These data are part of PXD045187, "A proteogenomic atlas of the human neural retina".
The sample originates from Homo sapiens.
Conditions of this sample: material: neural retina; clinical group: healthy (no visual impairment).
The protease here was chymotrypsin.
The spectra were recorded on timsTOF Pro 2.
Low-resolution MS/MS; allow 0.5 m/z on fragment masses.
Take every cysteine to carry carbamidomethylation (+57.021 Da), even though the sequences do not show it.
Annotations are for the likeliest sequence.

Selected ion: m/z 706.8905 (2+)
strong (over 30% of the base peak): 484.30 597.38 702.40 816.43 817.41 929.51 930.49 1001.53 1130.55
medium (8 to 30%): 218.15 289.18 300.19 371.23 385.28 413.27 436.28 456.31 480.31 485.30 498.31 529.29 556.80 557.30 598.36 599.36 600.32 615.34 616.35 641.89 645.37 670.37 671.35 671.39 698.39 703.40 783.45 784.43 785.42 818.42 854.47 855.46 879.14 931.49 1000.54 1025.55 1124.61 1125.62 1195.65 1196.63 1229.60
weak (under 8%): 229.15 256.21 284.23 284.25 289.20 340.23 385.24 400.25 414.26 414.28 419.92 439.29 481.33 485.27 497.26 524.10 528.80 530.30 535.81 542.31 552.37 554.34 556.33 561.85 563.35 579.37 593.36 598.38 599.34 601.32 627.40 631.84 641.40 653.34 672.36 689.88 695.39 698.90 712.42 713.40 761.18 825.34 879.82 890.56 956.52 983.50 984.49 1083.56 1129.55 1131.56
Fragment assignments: {"y2": 218.15, "a3": 256.21, "b3": 284.23, "y3": 289.18, "y4-NH3": 371.23, "a4": 385.28, "b4": 413.27, "b4 iso1": 414.26, "a5": 456.31, "b5": 484.30, "b5 iso1": 485.27, "b6-H2O": 579.37, "b6": 597.38, "b6 iso1": 598.36, "y6-H2O": 627.40, "y6": 645.37, "y13++": 671.35, "y7": 702.40, "y7 iso1": 703.40, "y8": 816.43, "y9": 929.51, "y10-NH3": 983.50, "y10": 1000.54, "b10": 1025.55, "b11": 1124.61, "y11": 1129.55, "b12": 1195.65, "b12 iso1": 1196.63}
Proposed peptide: AIVEALNGKEVAAQ
Est. probability: 0.99
Chemical formula: C61H105N17O21
Calculated mass: 1411.7671 Da
Mass error: -0.5 ppm
Share of listed intensity explained: 37%
Bonds covered: 10 of 13
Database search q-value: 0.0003
Source protein: Parkinson disease protein 7 (PARK7, Q99497)
Residues the ladder does not order: I2-V3, K9-E10, A13-Q14